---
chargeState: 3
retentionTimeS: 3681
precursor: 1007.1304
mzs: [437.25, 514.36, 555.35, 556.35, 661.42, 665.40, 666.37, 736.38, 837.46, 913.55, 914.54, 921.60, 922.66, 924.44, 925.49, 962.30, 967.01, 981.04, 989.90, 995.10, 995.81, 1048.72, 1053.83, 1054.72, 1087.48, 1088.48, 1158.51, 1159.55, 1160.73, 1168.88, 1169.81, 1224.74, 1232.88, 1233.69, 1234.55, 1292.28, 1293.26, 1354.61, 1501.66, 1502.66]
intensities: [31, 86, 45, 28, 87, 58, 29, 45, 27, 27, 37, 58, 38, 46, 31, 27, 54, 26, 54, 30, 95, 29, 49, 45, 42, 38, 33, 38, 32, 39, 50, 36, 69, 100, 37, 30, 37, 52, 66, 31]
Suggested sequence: VIN[+0.9840]DLPSC[+71.0371]PC[+71.0371]SYPTEVAYSTADIFDR (confidence 55%)
Precursor neutral mass: 3018.369 Da
Peak assignments:
| m/z | ion |
|---|---|
| 437.25 | y3+ |
| 665.40 | y5+ |
| 666.37 | y5+ iso1 |
| 736.38 | y6+ |
| 837.46 | y7+ |
| 914.54 | b8+ |
| 924.44 | y8+ |
| 925.49 | y8+ iso1 |
| 967.01 | b17++ |
| 1048.72 | b18++ |
| 1053.83 | y18++ |
| 1087.48 | y9+ |
| 1158.51 | y10+ |
| 1232.88 | y21++ |
| 1292.28 | b23++ |

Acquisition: The sample was obtained from Mus musculus. Purity check of recombinant His-tagged mouse ISM1 (isthmin 1) protein by LC-MS, counting spectra and unique peptides. A single run of the purified protein. Sample conditions: material: purified recombinant protein (ISM1-His); genotype: recombinant His-tagged Ism1; method: LC-MS, 6220 time-of-flight. Enzyme used for proteolysis: trypsin. Ions fragmented via CID. Fragment tolerance: 0.5 m/z.